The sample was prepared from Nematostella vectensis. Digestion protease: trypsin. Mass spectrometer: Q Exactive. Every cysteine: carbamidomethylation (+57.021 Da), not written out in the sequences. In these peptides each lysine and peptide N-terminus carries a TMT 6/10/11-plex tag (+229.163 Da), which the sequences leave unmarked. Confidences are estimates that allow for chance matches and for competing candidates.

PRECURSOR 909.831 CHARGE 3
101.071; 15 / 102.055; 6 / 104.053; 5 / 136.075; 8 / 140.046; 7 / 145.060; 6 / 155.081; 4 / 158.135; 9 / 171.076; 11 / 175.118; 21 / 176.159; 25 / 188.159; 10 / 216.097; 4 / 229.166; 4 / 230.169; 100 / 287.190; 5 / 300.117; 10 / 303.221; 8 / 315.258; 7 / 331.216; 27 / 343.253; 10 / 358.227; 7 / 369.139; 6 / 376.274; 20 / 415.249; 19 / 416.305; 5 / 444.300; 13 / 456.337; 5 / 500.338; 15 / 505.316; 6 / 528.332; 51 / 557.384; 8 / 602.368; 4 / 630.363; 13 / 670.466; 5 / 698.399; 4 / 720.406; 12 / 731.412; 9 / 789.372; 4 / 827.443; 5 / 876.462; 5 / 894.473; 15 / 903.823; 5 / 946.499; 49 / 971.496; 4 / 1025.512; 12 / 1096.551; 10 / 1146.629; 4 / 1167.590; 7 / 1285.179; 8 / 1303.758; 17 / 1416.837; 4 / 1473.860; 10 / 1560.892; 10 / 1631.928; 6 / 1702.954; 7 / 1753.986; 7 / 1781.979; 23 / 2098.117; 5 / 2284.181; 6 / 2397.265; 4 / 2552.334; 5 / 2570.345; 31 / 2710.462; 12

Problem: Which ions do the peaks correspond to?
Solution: Q immonium (101.071); E immonium (102.055); M immonium (104.053); Y immonium (136.075); internal SG (145.060); internal SQ (216.097); tag ion (230.169); a1+ (303.221); b1+ (331.216); y1+ (376.274); a2+ (416.305); b2+ (444.300); y2+ (505.316); a4+ (602.368); b4+ (630.363); y4+ (720.406); b5+ (731.412); b6-H2O+ (876.462); b6+ (894.473); parent-H2O+++ (903.823); y6+ (946.499); b7+ (1025.512); b8+ (1096.551); b9+ (1167.590); y7+ (1303.758); y8+ (1416.837); y9+ (1473.860); y10+ (1560.892); y11+ (1631.928); y12+ (1702.954); a13+ (1753.986); b13+ (1781.979); y15+ (2098.117); y17+ (2284.181); y18+ (2397.265)

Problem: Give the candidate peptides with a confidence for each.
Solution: TIGETYMAASGIKPESQEK
How sure: 99%
Alternative assignments: n/a

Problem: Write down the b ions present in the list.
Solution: b1, b2, b4, b5, b6, b7, b8, b9 and b13.

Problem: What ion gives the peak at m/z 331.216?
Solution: What appears at m/z 331.216 is b1+, namely the first residue (T), charge 1+.